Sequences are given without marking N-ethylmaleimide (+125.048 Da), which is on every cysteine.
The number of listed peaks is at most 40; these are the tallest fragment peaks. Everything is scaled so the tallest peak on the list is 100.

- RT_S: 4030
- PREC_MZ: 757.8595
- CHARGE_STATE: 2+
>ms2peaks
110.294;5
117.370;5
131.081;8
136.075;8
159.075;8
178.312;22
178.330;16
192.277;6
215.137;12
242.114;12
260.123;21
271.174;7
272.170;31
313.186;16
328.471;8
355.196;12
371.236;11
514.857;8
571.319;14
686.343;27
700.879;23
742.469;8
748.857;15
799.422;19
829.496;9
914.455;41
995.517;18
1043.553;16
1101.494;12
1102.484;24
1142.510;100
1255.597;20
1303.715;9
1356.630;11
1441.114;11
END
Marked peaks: y2 272.170; y3 371.236; y5 571.319; y6 686.343; y7 799.422; y8 914.455; y9 1142.510; y10 1255.597; y11 1356.630; b2 159.075; b3 260.123; b3-18 242.114; b4-18 355.196; a2 131.081; parent-18^2 748.857; TL internal 215.137
Top hit: SATLCDIDEAVPR (prob. 0.99)
Chemical formula: C63H103N17O24S
Calculated mass: 1513.7083 Da
Precursor error: -2.5 ppm
Share of listed intensity explained: 61%
Bond coverage: 9 of 12
Measured neutral mass: 1513.704 Da

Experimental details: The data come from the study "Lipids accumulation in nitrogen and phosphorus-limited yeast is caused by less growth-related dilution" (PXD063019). Organisms in this study: Yarrowia lipolytica and Rhodotorula toruloides. Sample conditions: strain: IFO0880; material: cells; method: label-free data-dependent acquisition, Orbitrap Fusion Lumos. Proteolytic enzyme: trypsin. Fragmented by HCD.